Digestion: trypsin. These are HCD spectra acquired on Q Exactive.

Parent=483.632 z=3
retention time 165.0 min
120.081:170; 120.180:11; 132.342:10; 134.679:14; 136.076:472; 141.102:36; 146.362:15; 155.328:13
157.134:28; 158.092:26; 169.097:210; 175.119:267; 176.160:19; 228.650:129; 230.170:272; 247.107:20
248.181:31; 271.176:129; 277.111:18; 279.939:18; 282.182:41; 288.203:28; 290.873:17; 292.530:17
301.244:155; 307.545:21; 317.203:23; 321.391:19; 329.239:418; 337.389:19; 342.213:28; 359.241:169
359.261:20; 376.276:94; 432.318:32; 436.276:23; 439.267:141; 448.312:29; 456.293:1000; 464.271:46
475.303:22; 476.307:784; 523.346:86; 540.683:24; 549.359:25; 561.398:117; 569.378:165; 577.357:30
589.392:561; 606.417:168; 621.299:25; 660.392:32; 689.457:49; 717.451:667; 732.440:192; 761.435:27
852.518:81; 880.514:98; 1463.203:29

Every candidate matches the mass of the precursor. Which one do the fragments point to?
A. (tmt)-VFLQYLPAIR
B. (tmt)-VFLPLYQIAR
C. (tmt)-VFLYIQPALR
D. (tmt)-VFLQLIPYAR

A, i.e. (tmt)-VFLQYLPAIR. b and y ions matched: 12 for A, 5 for B, 8 for C and 6 for D.

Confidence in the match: 99%
Fragment ions: F immonium at 120.081, Y immonium at 136.076, int(PA-CO) at 141.102, y(1)-NH3 at 158.092, int(PA) at 169.097, y(1) at 175.119, y(4)^2+ at 228.650, whole tag at 230.170, y(2)-NH3 at 271.176, int(LPA) at 282.182, y(2) at 288.203, a(1) at 301.244, b(1) at 329.239, y(3)-NH3 at 342.213, y(3) at 359.241, y(4)-NH3 at 439.267, a(2) at 448.312, y(4) at 456.293, b(2) at 476.307, a(3) at 561.398, y(5) at 569.378, b(3) at 589.392, a(4) at 689.457, b(4) at 717.451, y(6) at 732.440, a(5) at 852.518, b(5) at 880.514